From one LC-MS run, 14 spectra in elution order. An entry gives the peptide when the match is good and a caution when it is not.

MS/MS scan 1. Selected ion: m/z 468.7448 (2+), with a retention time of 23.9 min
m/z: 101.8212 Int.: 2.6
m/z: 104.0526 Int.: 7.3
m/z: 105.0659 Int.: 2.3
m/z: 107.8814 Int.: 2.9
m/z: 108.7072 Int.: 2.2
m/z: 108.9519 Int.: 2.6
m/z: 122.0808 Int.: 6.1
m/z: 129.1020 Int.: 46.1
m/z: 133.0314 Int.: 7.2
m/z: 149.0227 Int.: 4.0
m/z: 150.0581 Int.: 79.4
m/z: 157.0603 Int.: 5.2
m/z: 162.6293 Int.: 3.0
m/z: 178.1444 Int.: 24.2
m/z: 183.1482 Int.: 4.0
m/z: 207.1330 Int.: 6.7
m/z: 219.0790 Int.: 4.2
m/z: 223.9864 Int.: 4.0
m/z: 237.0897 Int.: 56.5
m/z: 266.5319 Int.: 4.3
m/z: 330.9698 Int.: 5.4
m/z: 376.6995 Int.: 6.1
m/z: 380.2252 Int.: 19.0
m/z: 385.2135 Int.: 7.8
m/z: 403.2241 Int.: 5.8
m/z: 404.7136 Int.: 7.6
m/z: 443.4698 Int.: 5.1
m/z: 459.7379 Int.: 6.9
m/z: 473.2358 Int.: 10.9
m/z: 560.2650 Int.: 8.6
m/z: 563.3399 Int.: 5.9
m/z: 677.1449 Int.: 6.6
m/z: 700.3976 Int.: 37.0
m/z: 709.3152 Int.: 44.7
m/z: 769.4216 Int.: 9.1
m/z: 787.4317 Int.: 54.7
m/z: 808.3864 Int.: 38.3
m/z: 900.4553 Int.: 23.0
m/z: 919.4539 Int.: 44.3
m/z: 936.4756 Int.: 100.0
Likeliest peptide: KVKEAGSSM (85%)
Assigned peaks:
104.0526 → imm. M
150.0581 → y1
219.0790 → y2-H2O
237.0897 → y2
385.2135 → b8-H2O²⁺
459.7379 → prec-H2O²⁺
700.3976 → b7
709.3152 → y7
769.4216 → b8-H2O
787.4317 → b8
808.3864 → y8
936.4756 → prec

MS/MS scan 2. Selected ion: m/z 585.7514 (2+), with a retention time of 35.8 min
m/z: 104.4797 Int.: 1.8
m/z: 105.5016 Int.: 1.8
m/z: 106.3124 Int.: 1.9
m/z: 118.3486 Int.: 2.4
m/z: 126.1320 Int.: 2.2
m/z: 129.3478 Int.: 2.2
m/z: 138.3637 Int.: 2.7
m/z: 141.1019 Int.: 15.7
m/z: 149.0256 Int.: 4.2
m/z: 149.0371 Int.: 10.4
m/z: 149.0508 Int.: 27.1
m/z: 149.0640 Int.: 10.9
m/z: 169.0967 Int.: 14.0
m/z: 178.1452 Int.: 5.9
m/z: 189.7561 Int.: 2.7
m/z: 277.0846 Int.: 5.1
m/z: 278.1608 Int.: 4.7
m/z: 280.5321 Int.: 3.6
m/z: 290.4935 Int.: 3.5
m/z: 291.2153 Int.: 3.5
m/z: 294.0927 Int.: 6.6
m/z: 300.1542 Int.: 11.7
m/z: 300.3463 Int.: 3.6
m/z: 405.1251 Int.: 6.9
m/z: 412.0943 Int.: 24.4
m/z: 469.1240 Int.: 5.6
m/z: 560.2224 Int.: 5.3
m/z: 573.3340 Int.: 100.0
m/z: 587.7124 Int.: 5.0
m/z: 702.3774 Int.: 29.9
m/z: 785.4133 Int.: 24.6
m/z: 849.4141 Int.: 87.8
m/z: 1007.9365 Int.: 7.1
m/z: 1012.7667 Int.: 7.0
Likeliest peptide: not identified

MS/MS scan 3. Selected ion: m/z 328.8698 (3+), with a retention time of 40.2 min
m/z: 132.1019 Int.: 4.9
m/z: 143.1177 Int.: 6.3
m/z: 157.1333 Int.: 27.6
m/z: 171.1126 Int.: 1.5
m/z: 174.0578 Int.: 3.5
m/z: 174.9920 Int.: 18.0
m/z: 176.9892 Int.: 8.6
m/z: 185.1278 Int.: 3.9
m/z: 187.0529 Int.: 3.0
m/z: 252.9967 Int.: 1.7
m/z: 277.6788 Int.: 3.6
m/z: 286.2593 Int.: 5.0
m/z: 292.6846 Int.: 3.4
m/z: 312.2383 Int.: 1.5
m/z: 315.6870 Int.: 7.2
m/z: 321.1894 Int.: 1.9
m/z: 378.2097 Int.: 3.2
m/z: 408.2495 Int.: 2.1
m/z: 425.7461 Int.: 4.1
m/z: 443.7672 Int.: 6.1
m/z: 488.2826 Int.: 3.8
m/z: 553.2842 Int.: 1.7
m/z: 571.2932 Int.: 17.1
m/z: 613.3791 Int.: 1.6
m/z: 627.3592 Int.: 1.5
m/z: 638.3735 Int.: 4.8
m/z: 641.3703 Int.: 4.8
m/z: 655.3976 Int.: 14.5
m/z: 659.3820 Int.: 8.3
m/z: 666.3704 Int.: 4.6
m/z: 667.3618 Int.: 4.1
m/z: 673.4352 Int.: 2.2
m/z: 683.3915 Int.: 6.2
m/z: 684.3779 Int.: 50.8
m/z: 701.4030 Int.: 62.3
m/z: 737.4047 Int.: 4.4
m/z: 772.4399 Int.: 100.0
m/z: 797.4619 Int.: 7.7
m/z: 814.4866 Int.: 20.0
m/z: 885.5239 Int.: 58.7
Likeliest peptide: VAIGRREAL (90%)
Assigned peaks:
132.1019 → y1
143.1177 → a2
171.1126 → b2
185.1278 → y2-H2O
488.2826 → y4
627.3592 → y5-NH3
683.3915 → y6-H2O
684.3779 → y6-NH3
701.4030 → y6
797.4619 → y7-NH3
814.4866 → y7
885.5239 → y8

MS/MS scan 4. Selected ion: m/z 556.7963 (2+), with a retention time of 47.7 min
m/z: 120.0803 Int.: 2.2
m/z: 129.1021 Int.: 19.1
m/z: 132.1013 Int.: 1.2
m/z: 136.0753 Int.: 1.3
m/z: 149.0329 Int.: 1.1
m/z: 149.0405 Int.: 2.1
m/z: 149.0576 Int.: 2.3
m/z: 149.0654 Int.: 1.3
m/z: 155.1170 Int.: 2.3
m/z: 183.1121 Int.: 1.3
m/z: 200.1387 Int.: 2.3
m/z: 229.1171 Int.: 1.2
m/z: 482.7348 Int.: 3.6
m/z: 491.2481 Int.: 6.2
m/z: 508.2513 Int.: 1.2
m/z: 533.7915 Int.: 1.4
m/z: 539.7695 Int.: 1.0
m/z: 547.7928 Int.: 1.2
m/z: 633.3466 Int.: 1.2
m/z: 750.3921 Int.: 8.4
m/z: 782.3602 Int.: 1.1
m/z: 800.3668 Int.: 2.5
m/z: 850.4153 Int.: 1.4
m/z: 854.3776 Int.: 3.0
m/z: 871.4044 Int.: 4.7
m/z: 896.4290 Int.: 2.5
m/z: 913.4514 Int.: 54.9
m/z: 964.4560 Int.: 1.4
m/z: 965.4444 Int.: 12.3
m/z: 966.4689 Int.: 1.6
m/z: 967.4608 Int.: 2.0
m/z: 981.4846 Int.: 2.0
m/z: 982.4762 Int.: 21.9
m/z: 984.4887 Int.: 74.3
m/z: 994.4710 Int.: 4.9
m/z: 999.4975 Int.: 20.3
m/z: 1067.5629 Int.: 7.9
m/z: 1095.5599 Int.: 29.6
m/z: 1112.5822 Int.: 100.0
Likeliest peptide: KAYNRFSNL (95%)
Assigned peaks:
120.0803 → imm. F
132.1013 → y1
136.0753 → imm. Y
183.1121 → b2-NH3
200.1387 → b2
229.1171 → y2-NH3
482.7348 → b8-NH3²⁺
491.2481 → b8²⁺
547.7928 → prec-H2O²⁺
633.3466 → b5
750.3921 → y6
850.4153 → b7-NH3
896.4290 → y7-NH3
913.4514 → y7
964.4560 → b8-NH3
966.4689 → y8-H2O
967.4608 → y8-NH3
981.4846 → b8
984.4887 → y8
1112.5822 → prec

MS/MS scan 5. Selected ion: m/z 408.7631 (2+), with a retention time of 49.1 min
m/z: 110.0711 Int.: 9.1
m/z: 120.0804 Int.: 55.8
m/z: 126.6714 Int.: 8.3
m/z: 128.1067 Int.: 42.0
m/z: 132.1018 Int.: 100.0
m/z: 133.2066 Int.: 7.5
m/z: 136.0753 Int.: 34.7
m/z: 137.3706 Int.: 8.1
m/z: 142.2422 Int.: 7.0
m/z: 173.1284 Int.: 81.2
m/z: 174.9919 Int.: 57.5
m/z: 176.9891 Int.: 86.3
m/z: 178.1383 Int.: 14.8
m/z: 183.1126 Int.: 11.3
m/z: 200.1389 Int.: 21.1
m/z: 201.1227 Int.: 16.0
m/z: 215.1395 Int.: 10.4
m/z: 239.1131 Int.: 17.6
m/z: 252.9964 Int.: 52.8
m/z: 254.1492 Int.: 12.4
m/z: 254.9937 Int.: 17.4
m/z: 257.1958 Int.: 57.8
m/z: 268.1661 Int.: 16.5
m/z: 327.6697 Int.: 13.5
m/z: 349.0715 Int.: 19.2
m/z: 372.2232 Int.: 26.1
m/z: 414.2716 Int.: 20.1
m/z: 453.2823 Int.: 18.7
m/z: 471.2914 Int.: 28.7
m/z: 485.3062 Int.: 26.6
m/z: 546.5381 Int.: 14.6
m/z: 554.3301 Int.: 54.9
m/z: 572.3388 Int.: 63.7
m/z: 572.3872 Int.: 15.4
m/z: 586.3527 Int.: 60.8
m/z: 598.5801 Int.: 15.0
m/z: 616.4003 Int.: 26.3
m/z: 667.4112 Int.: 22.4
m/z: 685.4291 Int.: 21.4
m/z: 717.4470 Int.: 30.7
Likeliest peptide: unassigned

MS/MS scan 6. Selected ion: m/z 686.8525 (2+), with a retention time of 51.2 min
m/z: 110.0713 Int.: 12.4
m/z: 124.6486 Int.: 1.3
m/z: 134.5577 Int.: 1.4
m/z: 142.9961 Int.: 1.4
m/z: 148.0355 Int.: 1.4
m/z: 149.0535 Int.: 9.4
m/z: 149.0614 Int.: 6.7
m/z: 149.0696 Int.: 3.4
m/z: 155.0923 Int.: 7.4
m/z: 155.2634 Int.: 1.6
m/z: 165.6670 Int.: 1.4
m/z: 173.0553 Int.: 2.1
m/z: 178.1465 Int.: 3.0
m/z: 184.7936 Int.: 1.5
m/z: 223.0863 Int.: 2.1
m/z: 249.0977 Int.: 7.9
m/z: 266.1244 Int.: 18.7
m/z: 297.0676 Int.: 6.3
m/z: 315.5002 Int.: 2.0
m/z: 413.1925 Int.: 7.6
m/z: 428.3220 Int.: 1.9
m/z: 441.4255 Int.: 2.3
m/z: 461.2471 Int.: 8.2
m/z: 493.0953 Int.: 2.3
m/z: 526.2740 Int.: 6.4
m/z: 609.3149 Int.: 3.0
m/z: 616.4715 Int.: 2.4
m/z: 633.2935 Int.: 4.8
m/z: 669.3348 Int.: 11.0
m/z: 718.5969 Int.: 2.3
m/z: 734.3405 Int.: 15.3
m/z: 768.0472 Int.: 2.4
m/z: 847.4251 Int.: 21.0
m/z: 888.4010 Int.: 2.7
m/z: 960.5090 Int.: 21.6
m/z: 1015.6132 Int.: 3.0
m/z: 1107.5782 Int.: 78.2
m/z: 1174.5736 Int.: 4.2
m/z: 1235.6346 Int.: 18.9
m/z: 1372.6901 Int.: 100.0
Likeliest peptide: HQFLLTGDTQGR (99%)
Assigned peaks:
110.0713 → imm. H
173.0553 → int(GD)
249.0977 → b2-NH3
266.1244 → b2
413.1925 → b3
461.2471 → y4
526.2740 → b4
609.3149 → y11-H2O²⁺
633.2935 → y6
734.3405 → y7
847.4251 → y8
960.5090 → y9
1107.5782 → y10
1235.6346 → y11
1372.6901 → prec

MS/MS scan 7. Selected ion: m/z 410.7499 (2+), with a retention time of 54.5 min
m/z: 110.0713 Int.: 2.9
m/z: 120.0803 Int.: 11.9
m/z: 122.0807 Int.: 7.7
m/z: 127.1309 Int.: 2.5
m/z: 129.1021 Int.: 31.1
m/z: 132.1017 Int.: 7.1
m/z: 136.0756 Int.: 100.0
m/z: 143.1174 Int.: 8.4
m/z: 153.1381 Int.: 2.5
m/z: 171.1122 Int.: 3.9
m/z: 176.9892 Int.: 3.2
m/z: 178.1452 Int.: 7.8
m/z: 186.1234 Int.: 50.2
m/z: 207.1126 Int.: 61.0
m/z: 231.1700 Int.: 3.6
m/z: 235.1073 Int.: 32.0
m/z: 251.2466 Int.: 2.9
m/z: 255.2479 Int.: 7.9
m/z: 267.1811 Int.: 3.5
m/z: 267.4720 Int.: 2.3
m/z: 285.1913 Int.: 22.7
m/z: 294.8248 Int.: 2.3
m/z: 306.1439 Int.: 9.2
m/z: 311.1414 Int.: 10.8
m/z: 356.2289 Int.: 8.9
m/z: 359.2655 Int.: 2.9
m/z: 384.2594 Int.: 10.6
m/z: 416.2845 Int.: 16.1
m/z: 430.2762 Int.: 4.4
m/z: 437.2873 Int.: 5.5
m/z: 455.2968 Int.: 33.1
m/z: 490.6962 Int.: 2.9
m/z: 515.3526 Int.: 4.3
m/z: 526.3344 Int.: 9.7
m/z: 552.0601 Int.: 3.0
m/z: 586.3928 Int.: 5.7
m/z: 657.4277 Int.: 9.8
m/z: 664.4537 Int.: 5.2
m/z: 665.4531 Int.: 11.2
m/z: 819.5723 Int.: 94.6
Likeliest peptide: YAAVGKVI (99%)
Assigned peaks:
132.1017 → y1
136.0756 → imm. Y
143.1174 → int(AV-CO)
171.1122 → int(AV)
186.1234 → int(GK)
207.1126 → a2
231.1700 → y2
235.1073 → b2
285.1913 → int(VGK)
306.1439 → b3
356.2289 → int(AVGK)
359.2655 → y3
384.2594 → int(VGKV)
416.2845 → y4
515.3526 → y5
586.3928 → y6
657.4277 → y7

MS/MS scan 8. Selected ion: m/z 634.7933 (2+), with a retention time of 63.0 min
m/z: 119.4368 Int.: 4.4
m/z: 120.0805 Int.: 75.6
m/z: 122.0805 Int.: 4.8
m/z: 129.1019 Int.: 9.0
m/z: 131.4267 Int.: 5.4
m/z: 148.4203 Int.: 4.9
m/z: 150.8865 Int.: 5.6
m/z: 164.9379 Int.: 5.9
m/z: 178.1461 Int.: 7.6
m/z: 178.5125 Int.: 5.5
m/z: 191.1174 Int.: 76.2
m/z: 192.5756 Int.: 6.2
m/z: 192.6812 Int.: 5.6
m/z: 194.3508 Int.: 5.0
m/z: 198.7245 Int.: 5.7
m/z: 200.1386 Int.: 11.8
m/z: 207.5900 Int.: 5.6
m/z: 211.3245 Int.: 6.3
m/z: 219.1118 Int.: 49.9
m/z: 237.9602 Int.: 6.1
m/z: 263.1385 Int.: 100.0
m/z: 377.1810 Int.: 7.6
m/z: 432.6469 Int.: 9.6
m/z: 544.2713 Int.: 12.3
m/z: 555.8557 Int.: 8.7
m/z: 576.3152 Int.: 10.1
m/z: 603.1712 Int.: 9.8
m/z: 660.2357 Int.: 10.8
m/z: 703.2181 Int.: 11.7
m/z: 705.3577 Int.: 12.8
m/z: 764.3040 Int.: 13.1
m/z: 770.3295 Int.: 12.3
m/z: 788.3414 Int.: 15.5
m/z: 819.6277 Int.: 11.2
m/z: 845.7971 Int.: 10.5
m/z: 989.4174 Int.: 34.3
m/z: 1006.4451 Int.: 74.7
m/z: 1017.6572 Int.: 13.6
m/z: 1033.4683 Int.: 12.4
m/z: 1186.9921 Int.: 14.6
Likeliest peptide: FAEDTEAKNPF (95%)
Assigned peaks:
120.0805 → imm. F
191.1174 → a2
200.1386 → int(AK)
219.1118 → b2
263.1385 → y2
377.1810 → y3
576.3152 → y5
705.3577 → y6
764.3040 → b7
989.4174 → b9-NH3
1006.4451 → b9

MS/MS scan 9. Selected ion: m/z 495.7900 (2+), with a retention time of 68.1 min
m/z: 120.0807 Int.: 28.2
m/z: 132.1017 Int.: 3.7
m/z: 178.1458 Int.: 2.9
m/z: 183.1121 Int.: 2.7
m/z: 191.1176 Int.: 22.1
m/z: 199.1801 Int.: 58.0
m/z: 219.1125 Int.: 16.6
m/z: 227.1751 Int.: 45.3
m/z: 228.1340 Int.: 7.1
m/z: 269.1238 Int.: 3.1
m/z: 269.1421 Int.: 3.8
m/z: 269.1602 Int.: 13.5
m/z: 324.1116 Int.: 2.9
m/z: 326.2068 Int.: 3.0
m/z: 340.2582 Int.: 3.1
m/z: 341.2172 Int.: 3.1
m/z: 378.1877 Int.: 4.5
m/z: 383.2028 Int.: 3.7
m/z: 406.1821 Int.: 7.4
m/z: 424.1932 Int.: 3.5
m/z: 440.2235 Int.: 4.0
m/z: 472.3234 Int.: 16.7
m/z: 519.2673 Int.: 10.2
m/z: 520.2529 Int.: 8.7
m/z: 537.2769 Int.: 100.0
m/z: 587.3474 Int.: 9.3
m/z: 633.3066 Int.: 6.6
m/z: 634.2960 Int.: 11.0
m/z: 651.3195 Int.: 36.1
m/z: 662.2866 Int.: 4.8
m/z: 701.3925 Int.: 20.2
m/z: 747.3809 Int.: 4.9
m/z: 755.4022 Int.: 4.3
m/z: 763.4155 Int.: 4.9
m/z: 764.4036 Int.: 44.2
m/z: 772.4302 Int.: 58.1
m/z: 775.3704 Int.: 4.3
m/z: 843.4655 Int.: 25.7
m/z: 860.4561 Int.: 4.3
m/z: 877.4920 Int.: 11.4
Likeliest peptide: ILINPGNHL (99%)
Assigned peaks:
132.1017 → y1
199.1801 → a2
227.1751 → b2
228.1340 → int(IN)
269.1238 → int(NPG)
269.1421 → y5²⁺
269.1602 → y2
340.2582 → b3
341.2172 → int(LIN)
383.2028 → y3
406.1821 → int(PGNH)
440.2235 → y4
520.2529 → y5-NH3
537.2769 → y5
634.2960 → y6-NH3
651.3195 → y6
747.3809 → y7-NH3
764.4036 → y7
860.4561 → y8-NH3
877.4920 → y8
Probably co-isolated: FAANDARLL, 2+, precursor 495.77. Ions: b2 219.1125, y4 472.3234, y5 587.3474, y6 701.3925, y7 772.4302, y8 843.4655

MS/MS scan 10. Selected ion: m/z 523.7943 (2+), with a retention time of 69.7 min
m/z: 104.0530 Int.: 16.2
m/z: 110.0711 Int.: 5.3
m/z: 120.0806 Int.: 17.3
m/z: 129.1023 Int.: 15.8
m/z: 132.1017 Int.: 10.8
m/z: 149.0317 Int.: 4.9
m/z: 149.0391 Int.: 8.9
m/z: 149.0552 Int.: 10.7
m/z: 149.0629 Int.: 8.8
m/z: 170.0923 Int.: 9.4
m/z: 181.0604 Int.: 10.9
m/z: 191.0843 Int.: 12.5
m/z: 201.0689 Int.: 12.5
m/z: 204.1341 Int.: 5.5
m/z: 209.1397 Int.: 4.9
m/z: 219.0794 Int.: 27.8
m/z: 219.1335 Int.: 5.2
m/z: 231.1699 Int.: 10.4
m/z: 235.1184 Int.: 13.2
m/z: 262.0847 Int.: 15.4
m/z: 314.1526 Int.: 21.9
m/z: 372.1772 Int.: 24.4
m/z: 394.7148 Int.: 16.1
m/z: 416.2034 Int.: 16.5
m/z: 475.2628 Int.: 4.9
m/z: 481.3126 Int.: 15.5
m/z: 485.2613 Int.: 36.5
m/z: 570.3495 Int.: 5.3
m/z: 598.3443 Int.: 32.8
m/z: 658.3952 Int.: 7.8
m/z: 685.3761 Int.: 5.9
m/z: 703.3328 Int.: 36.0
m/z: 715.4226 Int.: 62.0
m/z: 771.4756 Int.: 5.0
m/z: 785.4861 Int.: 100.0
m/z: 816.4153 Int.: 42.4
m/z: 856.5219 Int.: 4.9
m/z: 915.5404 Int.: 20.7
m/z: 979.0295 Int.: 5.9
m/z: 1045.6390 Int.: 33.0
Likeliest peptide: MSIPHHIIV (95%)
Assigned peaks:
104.0530 → imm. M
110.0711 → imm. H
191.0843 → a2
201.0689 → b2-H2O
219.0794 → b2
231.1699 → y2
314.1526 → b3-H2O
372.1772 → int(PHH)
481.3126 → y4
485.2613 → int(IPHH)
598.3443 → int(PHHII)
703.3328 → b6
715.4226 → y6
816.4153 → b7
915.5404 → y8

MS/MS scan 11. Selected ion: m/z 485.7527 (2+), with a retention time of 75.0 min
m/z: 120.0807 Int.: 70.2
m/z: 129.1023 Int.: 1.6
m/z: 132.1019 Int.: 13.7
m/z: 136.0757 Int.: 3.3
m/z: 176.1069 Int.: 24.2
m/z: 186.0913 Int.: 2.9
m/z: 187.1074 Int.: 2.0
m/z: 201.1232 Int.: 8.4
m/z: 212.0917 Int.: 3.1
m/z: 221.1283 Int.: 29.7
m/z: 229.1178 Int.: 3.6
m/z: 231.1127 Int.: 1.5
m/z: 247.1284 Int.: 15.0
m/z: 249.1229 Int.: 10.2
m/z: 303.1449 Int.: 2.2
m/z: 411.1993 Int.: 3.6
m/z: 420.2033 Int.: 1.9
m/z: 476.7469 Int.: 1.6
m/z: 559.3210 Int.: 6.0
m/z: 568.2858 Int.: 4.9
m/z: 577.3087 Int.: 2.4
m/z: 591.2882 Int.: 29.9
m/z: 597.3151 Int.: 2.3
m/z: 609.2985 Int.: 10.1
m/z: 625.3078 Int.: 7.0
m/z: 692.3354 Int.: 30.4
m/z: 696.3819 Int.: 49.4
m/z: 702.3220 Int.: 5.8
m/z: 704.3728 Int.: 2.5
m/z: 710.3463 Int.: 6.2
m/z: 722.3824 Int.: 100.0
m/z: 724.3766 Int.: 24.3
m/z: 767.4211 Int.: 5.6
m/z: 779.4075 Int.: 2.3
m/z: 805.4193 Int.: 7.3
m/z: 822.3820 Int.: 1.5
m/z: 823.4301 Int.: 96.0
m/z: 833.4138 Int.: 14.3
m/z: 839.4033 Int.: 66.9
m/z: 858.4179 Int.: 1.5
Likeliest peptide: FTYRGVDL (99%)
Assigned peaks:
120.0807 → imm. F
132.1019 → y1
136.0757 → imm. Y
221.1283 → a2
229.1178 → y2-H2O
231.1127 → b2-H2O
247.1284 → y2
249.1229 → b2
411.1993 → b7-H2O²⁺
420.2033 → b7²⁺
476.7469 → prec-H2O²⁺
559.3210 → y5
568.2858 → b4
597.3151 → a5
625.3078 → b5
696.3819 → a6
704.3728 → y6-H2O
722.3824 → y6
724.3766 → b6
805.4193 → y7-H2O
822.3820 → b7-NH3
823.4301 → y7
839.4033 → b7

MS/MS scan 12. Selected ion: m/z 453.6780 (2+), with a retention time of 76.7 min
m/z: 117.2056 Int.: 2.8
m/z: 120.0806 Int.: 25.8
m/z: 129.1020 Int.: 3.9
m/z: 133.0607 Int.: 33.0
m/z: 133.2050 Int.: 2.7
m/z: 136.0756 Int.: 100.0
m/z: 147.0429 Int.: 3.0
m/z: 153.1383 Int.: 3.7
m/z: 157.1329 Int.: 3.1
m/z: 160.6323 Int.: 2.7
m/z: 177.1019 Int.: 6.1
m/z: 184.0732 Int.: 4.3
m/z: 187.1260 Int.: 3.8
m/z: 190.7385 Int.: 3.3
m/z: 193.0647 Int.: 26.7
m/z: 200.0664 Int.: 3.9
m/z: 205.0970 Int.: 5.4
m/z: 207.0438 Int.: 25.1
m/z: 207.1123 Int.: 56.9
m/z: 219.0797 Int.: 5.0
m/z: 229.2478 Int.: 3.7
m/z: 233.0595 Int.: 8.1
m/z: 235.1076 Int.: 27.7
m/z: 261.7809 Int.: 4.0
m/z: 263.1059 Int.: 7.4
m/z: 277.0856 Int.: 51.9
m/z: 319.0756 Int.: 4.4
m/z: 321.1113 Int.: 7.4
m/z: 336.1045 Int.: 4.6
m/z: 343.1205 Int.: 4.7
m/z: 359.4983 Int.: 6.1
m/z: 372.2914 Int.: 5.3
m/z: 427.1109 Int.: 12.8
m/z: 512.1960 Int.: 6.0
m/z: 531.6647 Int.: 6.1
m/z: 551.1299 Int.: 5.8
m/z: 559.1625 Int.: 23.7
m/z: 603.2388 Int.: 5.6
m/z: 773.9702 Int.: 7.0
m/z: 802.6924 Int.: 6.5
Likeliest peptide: unassigned

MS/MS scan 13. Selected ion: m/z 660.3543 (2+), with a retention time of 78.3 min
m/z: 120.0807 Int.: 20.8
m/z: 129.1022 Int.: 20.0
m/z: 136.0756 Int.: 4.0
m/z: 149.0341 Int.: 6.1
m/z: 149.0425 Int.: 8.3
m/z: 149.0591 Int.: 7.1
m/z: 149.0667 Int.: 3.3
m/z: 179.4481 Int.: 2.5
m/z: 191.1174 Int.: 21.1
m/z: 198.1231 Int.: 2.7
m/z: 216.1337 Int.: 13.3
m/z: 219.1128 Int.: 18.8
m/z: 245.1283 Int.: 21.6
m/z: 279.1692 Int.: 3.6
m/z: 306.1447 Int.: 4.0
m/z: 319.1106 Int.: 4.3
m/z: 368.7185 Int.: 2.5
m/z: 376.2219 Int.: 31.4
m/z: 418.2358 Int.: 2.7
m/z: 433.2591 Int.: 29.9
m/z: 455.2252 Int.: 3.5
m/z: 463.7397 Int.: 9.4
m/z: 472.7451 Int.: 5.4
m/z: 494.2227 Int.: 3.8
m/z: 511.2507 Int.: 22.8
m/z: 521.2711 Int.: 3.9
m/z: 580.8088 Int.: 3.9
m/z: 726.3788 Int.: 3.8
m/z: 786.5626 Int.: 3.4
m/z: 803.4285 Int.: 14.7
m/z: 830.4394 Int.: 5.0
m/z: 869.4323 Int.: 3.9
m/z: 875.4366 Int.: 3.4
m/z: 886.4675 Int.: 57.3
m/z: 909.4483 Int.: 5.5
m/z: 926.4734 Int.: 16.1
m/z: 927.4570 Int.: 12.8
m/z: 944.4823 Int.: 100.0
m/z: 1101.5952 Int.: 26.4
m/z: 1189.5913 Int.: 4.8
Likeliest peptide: FASKPPTTNPFL (95%)
Assigned peaks:
120.0807 → imm. F
191.1174 → a2
198.1231 → int(SK-H2O)
216.1337 → int(SK)
219.1128 → b2
245.1283 → int(PF)
279.1692 → y2
306.1447 → b3
376.2219 → y3
463.7397 → b9-H2O²⁺
472.7451 → b9²⁺
511.2507 → int(PPTTN)
521.2711 → b10²⁺
830.4394 → b8
869.4323 → y8-NH3
886.4675 → y8
926.4734 → b9-H2O
927.4570 → b9-NH3
944.4823 → b9
1101.5952 → y10

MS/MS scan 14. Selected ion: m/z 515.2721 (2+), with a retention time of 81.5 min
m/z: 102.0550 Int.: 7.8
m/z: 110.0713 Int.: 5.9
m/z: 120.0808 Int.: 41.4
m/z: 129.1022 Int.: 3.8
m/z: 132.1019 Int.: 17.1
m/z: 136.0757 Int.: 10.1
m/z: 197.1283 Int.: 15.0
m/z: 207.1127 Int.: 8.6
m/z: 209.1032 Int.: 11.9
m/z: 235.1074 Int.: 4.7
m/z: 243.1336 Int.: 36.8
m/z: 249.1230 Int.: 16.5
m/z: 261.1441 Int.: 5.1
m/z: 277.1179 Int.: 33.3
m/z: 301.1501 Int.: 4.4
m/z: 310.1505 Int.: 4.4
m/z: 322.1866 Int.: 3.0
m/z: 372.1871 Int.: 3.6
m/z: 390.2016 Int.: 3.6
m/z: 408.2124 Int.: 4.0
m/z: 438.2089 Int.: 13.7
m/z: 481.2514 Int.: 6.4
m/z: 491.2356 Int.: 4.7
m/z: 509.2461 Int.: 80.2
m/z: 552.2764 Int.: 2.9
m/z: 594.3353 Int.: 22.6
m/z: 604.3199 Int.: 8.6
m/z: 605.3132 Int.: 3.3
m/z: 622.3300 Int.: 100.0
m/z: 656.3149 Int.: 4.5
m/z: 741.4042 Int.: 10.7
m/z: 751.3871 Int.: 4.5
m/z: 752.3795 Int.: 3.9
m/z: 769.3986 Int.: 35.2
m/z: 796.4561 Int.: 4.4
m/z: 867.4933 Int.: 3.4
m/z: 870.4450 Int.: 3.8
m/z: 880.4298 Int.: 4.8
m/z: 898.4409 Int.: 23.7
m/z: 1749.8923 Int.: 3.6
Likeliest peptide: HATQAIFEI (98%)
Assigned peaks:
102.0550 → imm. E
110.0713 → imm. H
120.0808 → imm. F
132.1019 → y1
209.1032 → b2
243.1336 → y2-H2O
249.1230 → int(FE-CO)
261.1441 → y2
277.1179 → int(FE)
301.1501 → int(ATQ)
310.1505 → b3
372.1871 → int(ATQA)
390.2016 → y3-H2O
408.2124 → y3
438.2089 → b4
481.2514 → a5
491.2356 → b5-H2O
509.2461 → b5
594.3353 → a6
604.3199 → b6-H2O
622.3300 → b6
741.4042 → a7
751.3871 → b7-H2O
769.3986 → b7
870.4450 → a8
880.4298 → b8-H2O
898.4409 → b8

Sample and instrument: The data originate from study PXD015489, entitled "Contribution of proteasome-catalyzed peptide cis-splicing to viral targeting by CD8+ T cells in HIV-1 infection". The sample derives from Homo sapiens. The study asks whether proteasome-catalyzed peptide cis-splicing generates HLA class I-bound HIV-1 epitopes on infected cells. HLA-I peptides were immunoprecipitated from HIV-1-infected and uninfected human cell lines (C8166 T cells and CD4.221 single HLA allele transfectants) and sequenced de novo by LC-MS/MS to find spliced viral peptides. Experimental condition: strain: CD4.221 HLA-C*03:03 transfectant; material: B cell line cells; treatment: HIV-1 NL4-3 infection; extract: HLA class I-bound peptides (W6/32 immunoprecipitation). No enzymatic digestion preceded the measurement of these peptides. Note that the instrument was Orbitrap Fusion Lumos.